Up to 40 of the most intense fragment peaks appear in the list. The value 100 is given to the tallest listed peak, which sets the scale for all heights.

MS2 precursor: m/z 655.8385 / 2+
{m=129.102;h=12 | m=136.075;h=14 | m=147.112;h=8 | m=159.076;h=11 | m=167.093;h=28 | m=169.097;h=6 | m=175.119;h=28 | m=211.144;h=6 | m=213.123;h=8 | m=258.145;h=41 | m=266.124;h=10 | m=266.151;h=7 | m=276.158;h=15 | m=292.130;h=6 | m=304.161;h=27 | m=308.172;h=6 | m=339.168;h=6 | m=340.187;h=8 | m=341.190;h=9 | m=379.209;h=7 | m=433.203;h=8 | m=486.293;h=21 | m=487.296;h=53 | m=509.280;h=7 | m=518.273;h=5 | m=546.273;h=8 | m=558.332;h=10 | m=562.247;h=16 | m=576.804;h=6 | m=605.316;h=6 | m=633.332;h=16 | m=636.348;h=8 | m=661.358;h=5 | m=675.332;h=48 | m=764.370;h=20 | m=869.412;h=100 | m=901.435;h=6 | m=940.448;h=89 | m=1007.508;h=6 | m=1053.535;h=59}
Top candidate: TGVLAH(+57.02)LEEER (confidence 0.90)
Elemental formula: C55H91N17O20; Calculated mass: 1309.6626 Da; Bond coverage: 10 of 10; Precursor neutral mass: 1309.662 Da
Fragment ions:
b2: 159.076
y1: 175.119
b3: 258.145
internal AH(+57.02): 266.124
y2: 304.161
internal H(+57.02)L: 308.172
internal LAH(+57.02): 379.209
y3: 433.203
y4: 562.247
y9(2+): 576.804
y10(2+): 605.316
b6: 636.348
y5: 675.332
y6: 869.412
y7: 940.448
b9: 1007.508
y8: 1053.535

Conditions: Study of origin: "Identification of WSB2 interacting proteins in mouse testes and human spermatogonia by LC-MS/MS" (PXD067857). The study covers Homo sapiens and Mus musculus. Sample details: material: testis lysate; treatment: anti-WSB2 pull-down. The protease here was trypsin. Instrument: Orbitrap Fusion Lumos. Charge deconvolution was applied to those fragments whose charge was readable.